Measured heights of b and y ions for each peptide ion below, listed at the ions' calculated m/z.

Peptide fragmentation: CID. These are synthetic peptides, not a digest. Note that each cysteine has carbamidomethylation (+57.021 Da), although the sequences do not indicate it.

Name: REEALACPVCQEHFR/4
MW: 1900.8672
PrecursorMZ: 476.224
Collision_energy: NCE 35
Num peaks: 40
175.1190 1 y1
230.1268 1 y3^2
239.4540 1 y5^3
286.1510 1 b2
300.1610 5 b5^2
322.1874 1 y2
335.6796 22 b6^2
358.1713 15 y8^3
358.6774 15 y5^2
415.6949 63 b7^2
438.6927 2 y6^2
459.2463 2 y3
464.2213 4 b8^2
472.8885 1 y11^3
486.2307 11 b4
488.2269 2 y7^2
496.5676 1 y12^3
513.7555 1 b9^2
527.5696 1 b13^3
536.7533 100 y8^2
576.5925 1 b14^3
582.5960 5 y14^3
588.2889 1 y4
593.7708 1 b10^2
599.3148 22 b5
616.7686 39 y9^2
652.2872 24 y10^2
657.8001 3 b11^2
670.3519 14 b6
708.8292 1 y11^2
716.3475 1 y5
722.3214 1 b12^2
744.3477 1 y12^2
830.3825 3 b7
864.3851 1 b14^2
876.3781 1 y6
927.4353 1 b8
975.4465 1 y7
1026.5037 1 b9
1072.4993 1 y8

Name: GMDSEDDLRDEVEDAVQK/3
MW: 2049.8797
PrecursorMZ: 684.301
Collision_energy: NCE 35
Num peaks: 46
223.1421 1 y4^2
275.1714 1 y2
304.0962 3 b3
345.1768 1 y6^2
374.2398 1 y3
391.1282 2 b4
394.7111 1 y7^2
445.2769 3 y4
459.2324 1 y8^2
510.2086 2 b9^2
516.7458 1 y9^2
520.1708 2 b5
560.3038 5 y5
567.7220 2 b10^2
594.7964 7 y10^2
632.2433 10 b11^2
635.1978 2 b6
651.3384 6 y11^2
689.3464 4 y6
708.8519 4 y12^2
746.2988 4 b13^2
750.2247 2 b7
766.3654 21 y13^2
788.4149 8 y7
803.8123 2 b14^2
830.8867 16 y14^2
839.3309 2 b15^2
863.3087 2 b8
874.4026 28 y15^2
888.8651 3 b16^2
917.4575 1 y8
931.9161 100 y16^2
952.8943 6 b17^2
997.4364 1 y17^2
1019.4099 2 b9
1032.4844 3 y9
1134.4368 1 b10
1188.5854 1 y10
1263.4794 1 b11
1301.6696 1 y11
1362.5479 1 b12
1416.6965 1 y12
1491.5905 1 b13
1606.6173 1 b14
1677.6544 1 b15
1776.7229 1 b16

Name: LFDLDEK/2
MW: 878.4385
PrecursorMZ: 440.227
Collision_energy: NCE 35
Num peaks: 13
147.1128 1 y1
261.1598 24 b2
276.1554 12 y2
310.1503 1 y5^2
376.1867 6 b3
383.6845 1 y6^2
391.1823 3 y3
489.2708 1 b4
504.2664 6 y4
604.2977 14 b5
619.2933 100 y5
733.3403 1 b6
766.3618 17 y6

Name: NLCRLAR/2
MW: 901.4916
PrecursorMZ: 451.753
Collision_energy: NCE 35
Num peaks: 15
175.1190 67 y1
228.1343 15 b2
246.1561 16 y2
258.1743 4 y4^2
338.1896 13 y5^2
359.2401 33 y3
364.6972 5 b6^2
388.1649 12 b3
394.7316 15 y6^2
515.3412 4 y4
544.2661 19 b4
657.3501 16 b5
675.3719 12 y5
728.3872 100 b6
788.4559 1 y6

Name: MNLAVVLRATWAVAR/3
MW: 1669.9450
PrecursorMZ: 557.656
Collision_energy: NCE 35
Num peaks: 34
173.1159 1 y3^2
175.1190 4 y1
246.0907 16 b2
246.1561 16 y2
301.6741 2 y5^2
345.2245 4 y3
352.1979 2 y6^2
359.1747 14 b3
416.2616 9 y4
430.2119 8 b4
449.2706 9 b8^2
465.7670 11 y8^2
522.3091 22 y9^2
529.2803 26 b5
535.3130 15 b10^2
571.8433 38 y10^2
602.3409 15 y5
621.3775 53 y11^2
628.3487 10 b6
628.3526 10 b11^2
656.8961 56 y12^2
663.8712 7 b12^2
703.3886 5 y6
713.4054 100 b13^2
713.4380 100 y13^2
741.4327 3 b7
770.4595 72 y14^2
774.4257 5 y7
897.5339 1 b8
930.5268 1 y8
968.5710 1 b9
1043.6108 1 y9
1069.6187 1 b10
1142.6793 1 y10

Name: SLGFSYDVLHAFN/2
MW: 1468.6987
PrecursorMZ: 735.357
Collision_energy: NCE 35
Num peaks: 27
258.1448 7 b3
280.1292 6 y2
351.1663 4 y3
405.2133 9 b4
488.2252 22 y4
492.2453 5 b5
533.2536 3 y9^2
560.2771 4 b10^2
595.7957 27 b11^2
601.3093 25 y5
606.7878 5 y10^2
635.2986 18 y11^2
655.3086 100 b6
669.3299 84 b12^2
691.8406 3 y12^2
700.3777 13 y6
770.3356 9 b7
815.4046 32 y7
869.4039 8 b8
978.4680 32 y8
982.4880 9 b9
1065.5000 72 y9
1119.5470 14 b10
1190.5841 30 b11
1212.5684 7 y10
1269.5898 31 y11
1337.6525 42 b12

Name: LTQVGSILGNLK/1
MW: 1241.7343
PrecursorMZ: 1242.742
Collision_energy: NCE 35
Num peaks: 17
374.2398 2 y3
431.2613 39 y4
442.2660 4 b4
499.2875 9 b5
544.3453 74 y5
586.3195 4 b6
657.4294 22 y6
699.4036 15 b7
744.4614 14 y7
801.4828 100 y8
812.4876 13 b8
869.5091 9 b9
900.5513 54 y9
983.5520 18 b10
1028.6099 22 y10
1096.6361 65 b11
1129.6576 13 y11

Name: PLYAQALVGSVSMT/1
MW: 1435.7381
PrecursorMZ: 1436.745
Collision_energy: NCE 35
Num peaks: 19
445.2445 4 b4
524.2385 1 y5
573.3031 16 b5
581.2599 1 y6
644.3402 24 b6
680.3284 3 y7
757.4243 38 b7
793.4124 5 y8
856.4927 100 b8
864.4495 4 y9
913.5142 45 b9
992.5081 2 y10
1000.5462 21 b10
1063.5452 10 y11
1099.6146 20 b11
1186.6466 27 b12
1226.6085 2 y12
1317.6871 39 b13
1339.6926 3 y13

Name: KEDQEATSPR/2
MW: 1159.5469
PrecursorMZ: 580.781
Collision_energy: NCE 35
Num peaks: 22
175.1190 2 y1
258.1448 8 b2
266.1479 1 y5^2
272.1717 15 y2
351.1587 4 b6^2
359.2037 21 y3
373.1718 40 b3
394.6985 1 y7^2
445.1985 1 b8^2
460.2514 22 y4
501.2303 6 b4
516.7333 4 y9^2
531.2885 49 y5
630.2729 13 b5
660.3311 32 y6
701.3101 6 b6
788.3897 90 y7
802.3577 12 b7
889.3898 9 b8
903.4166 75 y8
986.4425 3 b9
1032.4592 100 y9

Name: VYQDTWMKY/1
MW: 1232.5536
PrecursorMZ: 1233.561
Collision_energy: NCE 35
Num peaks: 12
391.1976 7 b3
441.2166 13 y3
506.2245 31 b4
607.2722 34 b5
627.2960 58 y4
728.3436 61 y5
793.3515 100 b6
843.3705 34 y6
924.3920 89 b7
971.4291 28 y7
1052.4869 13 b8
1134.4924 12 y8